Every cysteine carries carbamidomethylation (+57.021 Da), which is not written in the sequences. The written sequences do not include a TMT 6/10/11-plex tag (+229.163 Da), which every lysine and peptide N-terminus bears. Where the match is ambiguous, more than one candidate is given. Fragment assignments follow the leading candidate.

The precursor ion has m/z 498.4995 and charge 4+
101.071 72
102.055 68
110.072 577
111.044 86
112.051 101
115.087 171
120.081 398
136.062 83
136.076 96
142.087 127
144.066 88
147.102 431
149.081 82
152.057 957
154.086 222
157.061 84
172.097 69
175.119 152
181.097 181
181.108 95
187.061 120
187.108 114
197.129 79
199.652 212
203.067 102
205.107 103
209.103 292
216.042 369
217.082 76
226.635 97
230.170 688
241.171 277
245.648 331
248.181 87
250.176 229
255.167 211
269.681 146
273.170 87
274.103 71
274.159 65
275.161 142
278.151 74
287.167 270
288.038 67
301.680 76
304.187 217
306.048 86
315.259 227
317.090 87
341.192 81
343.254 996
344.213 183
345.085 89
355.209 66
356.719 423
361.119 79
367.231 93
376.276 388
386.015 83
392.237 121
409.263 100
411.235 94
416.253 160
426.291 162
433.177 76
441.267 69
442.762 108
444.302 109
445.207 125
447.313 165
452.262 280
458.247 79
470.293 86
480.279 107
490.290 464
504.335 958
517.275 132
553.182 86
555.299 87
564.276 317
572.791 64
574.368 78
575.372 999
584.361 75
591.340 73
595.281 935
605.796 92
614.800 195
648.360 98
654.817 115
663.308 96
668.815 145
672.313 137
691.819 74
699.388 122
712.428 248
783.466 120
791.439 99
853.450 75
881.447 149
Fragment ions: y1+ +K = 376.276, y2+ +A = 447.313, y3+ +G = 504.335, y4+ +A = 575.372, y5+ +H = 712.428, y5++ = 356.719, y6+ +A = 783.466, y6++ = 392.237, y7++ +T = 442.762, y8++ +Y[Phospho] = 564.276, y9++ +T = 614.800, y10++ +D = 672.313, b1+ +L = 343.254, b2+ +M[Oxidation] = 490.290, b3+ +T = 591.340, b4+ +G = 648.360, y9-H2O++ = 605.796, y10-H2O++ = 663.308, y11-H2O++ = 691.819, b2-CH4SO+ = 426.291, b4-CH4SO+ = 584.361, b5-CH4SO+ = 699.388, a1+ = 315.259, int TGD = 274.103, int Y[Phospho]TAH = 553.182, immonium H = 110.072, immonium Y = 136.076, immonium Y(ph) = 216.042, intact tag = 230.170
Proposed sequence: LM[Oxidation]TGDTY[Phospho]TAHAGAK (98%)
Modifications: oxidation on M2 and phosphorylation on Y7
Elemental formula: C77[13C]8H138N19[15N]2O29PS
Mass error: +2.6 ppm
Intensity explained: 44%
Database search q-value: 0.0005
Measured neutral mass: 1989.969 Da
Residues whose order the peaks leave open: none

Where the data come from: Organism of origin: Homo sapiens. The digesting enzyme was trypsin. The data were collected using HCD fragmentation.